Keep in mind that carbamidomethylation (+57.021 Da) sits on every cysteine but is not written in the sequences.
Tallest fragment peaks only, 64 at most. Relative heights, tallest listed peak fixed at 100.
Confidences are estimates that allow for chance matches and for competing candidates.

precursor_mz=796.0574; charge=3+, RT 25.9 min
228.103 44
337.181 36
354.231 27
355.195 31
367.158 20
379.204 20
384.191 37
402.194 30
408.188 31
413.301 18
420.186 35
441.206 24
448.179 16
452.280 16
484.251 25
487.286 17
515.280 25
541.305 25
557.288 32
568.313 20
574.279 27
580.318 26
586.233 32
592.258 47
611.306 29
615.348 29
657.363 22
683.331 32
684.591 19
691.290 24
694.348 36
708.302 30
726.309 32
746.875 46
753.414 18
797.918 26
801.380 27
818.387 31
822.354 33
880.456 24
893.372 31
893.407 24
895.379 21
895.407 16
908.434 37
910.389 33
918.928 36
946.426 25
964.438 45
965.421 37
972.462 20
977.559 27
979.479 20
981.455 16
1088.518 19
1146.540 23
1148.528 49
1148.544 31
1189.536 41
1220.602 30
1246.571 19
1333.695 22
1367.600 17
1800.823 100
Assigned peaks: y7+ (708.302), y9+ (822.354), y10+ (893.372), y11+ (964.438), y13+ (1189.536), y14+ (1246.571), y20+ (1800.823), b5+ (402.194), b6+ (515.280), y7-NH3+ (691.290), y11-H2O+ (946.426), b5-H2O+ (384.191), b7-H2O+ (568.313), a6+ (487.286)
Best hit: SAATALAPVAEASGPQAAGGGGATCSR (confidence 90%)
Monoisotopic mass: 2385.1343 Da
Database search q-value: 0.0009
From protein: Methionyl-tRNA formyltransferase, mitochondrial (CHLRE_09g392729v5, A0A2K3DEB9)
Organism: Chlamydomonas reinhardtii
Order not shown by the fragments: S1-A5, P8-S13, P15-Q16, G21-R27

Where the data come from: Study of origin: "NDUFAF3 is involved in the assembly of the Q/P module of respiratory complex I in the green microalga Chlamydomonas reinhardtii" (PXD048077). The sample derives from Chlamydomonas reinhardtii. Recorded for this sample: material: purified mitochondria; extract: immunoprecipitation eluate. Cleavage enzyme: trypsin. Acquired on Q Exactive.